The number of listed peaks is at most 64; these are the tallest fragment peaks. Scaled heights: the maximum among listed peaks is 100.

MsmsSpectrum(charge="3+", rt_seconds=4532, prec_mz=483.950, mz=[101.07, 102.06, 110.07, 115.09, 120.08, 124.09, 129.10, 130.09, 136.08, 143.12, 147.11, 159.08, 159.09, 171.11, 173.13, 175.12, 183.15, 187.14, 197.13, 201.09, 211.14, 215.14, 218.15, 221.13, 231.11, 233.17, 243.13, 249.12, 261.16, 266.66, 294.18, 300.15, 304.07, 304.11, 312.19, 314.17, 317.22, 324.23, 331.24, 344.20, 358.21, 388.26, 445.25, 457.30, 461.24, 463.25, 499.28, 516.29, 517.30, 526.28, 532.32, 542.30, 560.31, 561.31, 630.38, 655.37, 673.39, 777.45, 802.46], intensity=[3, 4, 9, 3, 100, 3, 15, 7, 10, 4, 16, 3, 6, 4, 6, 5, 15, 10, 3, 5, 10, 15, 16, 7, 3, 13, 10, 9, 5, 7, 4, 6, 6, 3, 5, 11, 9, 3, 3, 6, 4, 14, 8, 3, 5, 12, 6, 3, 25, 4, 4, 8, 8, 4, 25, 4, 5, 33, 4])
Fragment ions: 102.06 is Imm-E, 120.08 is Imm-F, 129.10 is y_1-H2O, 130.09 is y_1-NH3, 143.12 is internal AV-CO, 147.11 is y_1, 171.11 is internal AV, 183.15 is internal PI-CO, 187.14 is a_2, 197.13 is b_2-H2O, 201.09 is internal EA, 211.14 is internal PI, 215.14 is b_2, 218.15 is y_2, 221.13 is internal TF-CO, 231.11 is internal TF-H2O, 233.17 is internal IF-CO, 243.13 is internal LE, 249.12 is internal TF, 261.16 is internal IF, 294.18 is internal TPI-H2O, 300.15 is internal EAV, 312.19 is internal TPI, 314.17 is internal LEA, 317.22 is y_3, 344.20 is b_3-H2O, 358.21 is internal PIF, 388.26 is y_4, 445.25 is b_4-H2O, 461.24 is internal FLEA, 463.25 is b_4, 499.28 is y_5-H2O, 517.30 is y_5, 542.30 is b_5-H2O, 560.31 is b_5, 630.38 is y_6, 673.39 is b_6, 777.45 is y_7
What it could be:
  LTFTPIFLEAVAK	0.99
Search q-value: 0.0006; Precursor neutral mass: 1448.828 Da; Order taken from the database: L1-T2, F3-T4

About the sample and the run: Species of origin: Maribacter sp. MAR_2009_72. Sample conditions: strain: MAR_2009_72 (DSM 29384); material: cells; medium: HaHa_100V with 0.3 g/L casamino acids; treatment: galactose; dose: 2 g/L; time: harvest at OD600 0.25. Protein cleavage by trypsin. Acquisition: HCD on Q Exactive HF.